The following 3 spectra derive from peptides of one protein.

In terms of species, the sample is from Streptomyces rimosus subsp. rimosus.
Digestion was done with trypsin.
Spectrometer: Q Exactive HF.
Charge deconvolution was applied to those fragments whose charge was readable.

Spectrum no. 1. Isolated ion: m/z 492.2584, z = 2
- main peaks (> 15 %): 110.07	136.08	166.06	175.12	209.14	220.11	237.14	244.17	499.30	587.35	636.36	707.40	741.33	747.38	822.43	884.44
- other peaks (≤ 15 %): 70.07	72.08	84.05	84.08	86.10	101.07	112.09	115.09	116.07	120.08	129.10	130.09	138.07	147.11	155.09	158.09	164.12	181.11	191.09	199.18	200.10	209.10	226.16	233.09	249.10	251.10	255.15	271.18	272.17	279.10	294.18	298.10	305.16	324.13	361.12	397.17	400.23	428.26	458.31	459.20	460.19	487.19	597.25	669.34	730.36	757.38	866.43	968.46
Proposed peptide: VHC[Carbamidomethyl]EAVLR (99%)
Fragment matches: 747.38 (y6), 884.44 (y7), 110.07 (imm. H), 237.14 (b2), 175.12 (y1), 587.35 (y5), 209.14 (a2), 86.10 (imm. L/I), 72.08 (imm. V), 458.31 (y4), 294.18 (y5^2), 361.12 (internal-C[Carbamidomethyl]EA), 298.10 (internal-HC[Carbamidomethyl]), 158.09 (y1-NH3), 397.17 (b3), 84.05 (imm. E-H2O), 112.09 (imm. R-NH3), 730.36 (y6-NH3), 271.18 (y2-NH3), 460.19 (internal-C[Carbamidomethyl]EAV), 866.43 (y7-H2O), 597.25 (b5)

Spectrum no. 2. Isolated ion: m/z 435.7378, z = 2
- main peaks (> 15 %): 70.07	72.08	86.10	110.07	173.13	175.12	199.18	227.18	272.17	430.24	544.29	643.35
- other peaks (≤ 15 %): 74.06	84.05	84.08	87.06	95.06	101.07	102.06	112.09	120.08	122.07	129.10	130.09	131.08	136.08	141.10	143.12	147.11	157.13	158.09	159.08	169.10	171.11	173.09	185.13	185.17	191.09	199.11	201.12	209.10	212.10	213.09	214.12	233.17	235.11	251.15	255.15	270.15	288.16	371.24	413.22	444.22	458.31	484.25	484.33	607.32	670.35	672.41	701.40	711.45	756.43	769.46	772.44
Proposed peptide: SLSVPDPR (95%)
Fragment matches: 86.10 (imm. L/I), 272.17 (y2), 70.07 (imm. P), 72.08 (imm. V), 175.12 (y1), 173.13 (a2), 270.15 (b3-H2O), 201.12 (b2), 670.35 (y6), 213.09 (internal-PD), 158.09 (y1-NH3), 255.15 (y2-NH3), 112.09 (imm. R-NH3), 288.16 (b3), 484.25 (y4)

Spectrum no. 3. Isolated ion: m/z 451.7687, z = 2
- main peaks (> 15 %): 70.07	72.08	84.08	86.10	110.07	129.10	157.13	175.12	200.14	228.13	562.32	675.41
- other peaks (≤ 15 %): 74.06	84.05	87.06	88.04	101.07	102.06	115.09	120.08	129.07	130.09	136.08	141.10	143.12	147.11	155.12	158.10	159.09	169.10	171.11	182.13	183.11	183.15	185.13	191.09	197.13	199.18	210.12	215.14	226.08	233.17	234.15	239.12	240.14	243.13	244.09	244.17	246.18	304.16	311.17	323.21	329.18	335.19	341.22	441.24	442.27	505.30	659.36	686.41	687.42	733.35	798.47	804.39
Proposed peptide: NLLGGITSK (99%)
Fragment matches: 86.10 (imm. L/I), 200.14 (a2), 129.10 (y1-H2O), 675.41 (y7), 562.32 (y6), 228.13 (b2), 84.08 (imm. K-NH3), 147.11 (y1), 335.19 (y3), 130.09 (y1-NH3), 74.06 (imm. T), 234.15 (y2), 341.22 (b3), 329.18 (internal-GGIT), 210.12 (b2-H2O), 323.21 (b3-H2O), 87.06 (a1), 505.30 (y5)

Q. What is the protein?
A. 3-oxoacyl-[acyl-carrier-protein] reductase FabG (fabG8, A0ABY3Z4Q9).

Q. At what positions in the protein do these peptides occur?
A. VHCEAVLR (109-116), SLSVPDPR (220-227), NLLGGITSK (241-249).

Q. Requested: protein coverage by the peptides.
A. The coverage comes to 25 of 257 residues, or 10%.